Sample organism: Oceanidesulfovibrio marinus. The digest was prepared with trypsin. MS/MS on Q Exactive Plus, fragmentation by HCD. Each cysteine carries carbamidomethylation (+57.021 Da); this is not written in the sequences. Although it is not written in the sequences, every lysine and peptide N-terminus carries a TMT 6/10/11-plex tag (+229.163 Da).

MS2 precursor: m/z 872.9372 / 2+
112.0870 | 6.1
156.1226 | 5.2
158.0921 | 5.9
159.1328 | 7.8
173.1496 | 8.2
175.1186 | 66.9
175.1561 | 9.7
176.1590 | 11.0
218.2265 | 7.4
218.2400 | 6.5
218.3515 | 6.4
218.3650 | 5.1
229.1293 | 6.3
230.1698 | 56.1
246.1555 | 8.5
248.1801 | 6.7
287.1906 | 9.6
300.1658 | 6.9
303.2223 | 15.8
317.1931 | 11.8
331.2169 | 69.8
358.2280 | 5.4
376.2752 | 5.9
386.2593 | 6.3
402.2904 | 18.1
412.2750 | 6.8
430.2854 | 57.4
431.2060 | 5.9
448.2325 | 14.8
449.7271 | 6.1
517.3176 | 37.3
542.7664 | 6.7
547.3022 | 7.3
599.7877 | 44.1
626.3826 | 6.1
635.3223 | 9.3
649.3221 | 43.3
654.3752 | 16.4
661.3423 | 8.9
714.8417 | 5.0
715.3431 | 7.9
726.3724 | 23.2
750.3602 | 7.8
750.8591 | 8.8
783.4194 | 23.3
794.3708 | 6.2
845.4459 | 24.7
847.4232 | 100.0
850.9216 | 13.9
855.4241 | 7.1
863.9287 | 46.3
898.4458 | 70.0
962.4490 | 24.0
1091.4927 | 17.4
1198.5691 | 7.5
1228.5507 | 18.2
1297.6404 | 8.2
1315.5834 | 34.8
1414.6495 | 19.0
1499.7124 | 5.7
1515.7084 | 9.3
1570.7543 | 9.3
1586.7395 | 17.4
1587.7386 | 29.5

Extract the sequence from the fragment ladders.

The precursor has m/z 872.9372 and charge 2+, which gives a neutral mass of 1743.860 Da.

Start at 19.018 (water plus a proton) and follow the y series from the C-terminus:
y1 175.1186: +156.1008 = R
y2 246.1555: +71.0369 = A
y3 317.1931: +71.0376 = A
y4 448.2325: +131.0394 = M
y5 547.3022: +99.0697 = V
y6 661.3423: +114.0401 = N
y7 847.4232: +186.0809 = W
y8 962.4490: +115.0258 = D
y9 1091.4927: +129.0437 = E
y10 1228.5507: +137.0580 = H
y11 1315.5834: +87.0327 = S
y12 1414.6495: +99.0661 = V
Subtracting the last y ion from MH+: 330.22 = T with the terminal +229.16

b ions, from the N-terminus, starting at a proton (1.007):
b1 331.2169: +330.2096 = T with the terminal +229.16
b2 430.2854: +99.0685 = V
b3 517.3176: +87.0322 = S
b4 654.3752: +137.0576 = H
b5 783.4194: +129.0442 = E
b6 898.4458: +115.0264 = D
b8 1198.5691: +300.1233 = a gap that could be H + Y, or N + W
b9 1297.6404: +99.0713 = V
b11 1499.7124: +202.0720 = a gap that could be A + M, or D + S
b12 1570.7543: +71.0419 = A
Going from the last b ion to the whole peptide (MH+ minus water): 156.10 = R

Match = TVSHEDWNVMAAR, mass (calc.) = 1743.857 Da.

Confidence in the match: 99%
Fragment ions: 112.0870 immonium R-NH3 | 158.0921 y1-NH3 | 175.1186 y1 | 229.1293 y2-NH3 | 230.1698 whole tag | 246.1555 y2 | 300.1658 y3-NH3 | 303.2223 a1 | 317.1931 y3 | 331.2169 b1 | 402.2904 a2 | 412.2750 b2-H2O | 430.2854 b2 | 431.2060 y4-NH3 | 448.2325 y4 | 449.7271 b6^2 | 517.3176 b3 | 542.7664 b7^2 | 547.3022 y5 | 599.7877 b8^2 | 626.3826 a4 | 649.3221 b9^2 | 654.3752 b4 | 661.3423 y6 | 714.8417 b10^2 | 715.3431 b10^2+i | 750.3602 b11^2 | 750.8591 b11^2+i | 783.4194 b5 | 847.4232 y7 | 863.9287 prec-H2O^2 | 898.4458 b6 | 962.4490 y8 | 1091.4927 y9 | 1198.5691 b8 | 1228.5507 y10 | 1297.6404 b9 | 1315.5834 y11 | 1414.6495 y12 | 1499.7124 b11 | 1570.7543 b12